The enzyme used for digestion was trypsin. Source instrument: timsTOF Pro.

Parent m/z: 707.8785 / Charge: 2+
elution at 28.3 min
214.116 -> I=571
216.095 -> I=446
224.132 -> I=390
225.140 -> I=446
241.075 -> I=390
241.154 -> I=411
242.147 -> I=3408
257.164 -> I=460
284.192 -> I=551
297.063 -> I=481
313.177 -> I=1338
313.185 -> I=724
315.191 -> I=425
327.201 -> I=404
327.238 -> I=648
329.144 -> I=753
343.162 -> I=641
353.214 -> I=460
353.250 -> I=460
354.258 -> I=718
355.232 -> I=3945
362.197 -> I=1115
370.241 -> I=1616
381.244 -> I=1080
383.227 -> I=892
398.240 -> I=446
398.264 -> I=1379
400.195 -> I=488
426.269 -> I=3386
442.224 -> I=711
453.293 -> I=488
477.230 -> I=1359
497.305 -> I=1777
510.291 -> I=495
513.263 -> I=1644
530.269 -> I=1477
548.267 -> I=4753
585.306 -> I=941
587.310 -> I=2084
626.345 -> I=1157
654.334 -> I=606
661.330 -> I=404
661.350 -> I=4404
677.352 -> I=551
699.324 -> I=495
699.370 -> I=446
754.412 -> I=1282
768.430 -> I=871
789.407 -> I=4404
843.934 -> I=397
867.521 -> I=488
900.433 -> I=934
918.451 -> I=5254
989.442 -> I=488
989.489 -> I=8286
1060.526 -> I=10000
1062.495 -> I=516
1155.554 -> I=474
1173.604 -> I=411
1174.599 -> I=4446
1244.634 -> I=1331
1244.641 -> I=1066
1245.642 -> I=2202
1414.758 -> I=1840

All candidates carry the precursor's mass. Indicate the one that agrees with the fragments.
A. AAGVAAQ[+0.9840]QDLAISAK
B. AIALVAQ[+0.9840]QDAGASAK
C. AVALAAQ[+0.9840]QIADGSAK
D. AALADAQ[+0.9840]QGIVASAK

Option C, AVALAAQ[+0.9840]QIADGSAK. Totals of matched b and y ions: 0 for A, 0 for B, 17 for C and 3 for D.

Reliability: confident
Ion assignments: 216.10: internal-GSA, 242.15: b3, 313.19: internal-QIA, 327.20: internal-ALAA, 327.24: a4, 329.14: internal-AQ[+0.9840]Q, 355.23: b4, 362.20: y4, 426.27: b5, 477.23: y5, 497.31: b6, 548.27: y6, 587.31: y12^2, 626.35: b7, 661.35: y7, 699.37: precursor-NH3^2, 754.41: b8, 789.41: y8, 900.43: y9-H2O, 918.45: y9, 989.49: y10, 1060.53: y11, 1173.60: y12, 1244.64: y13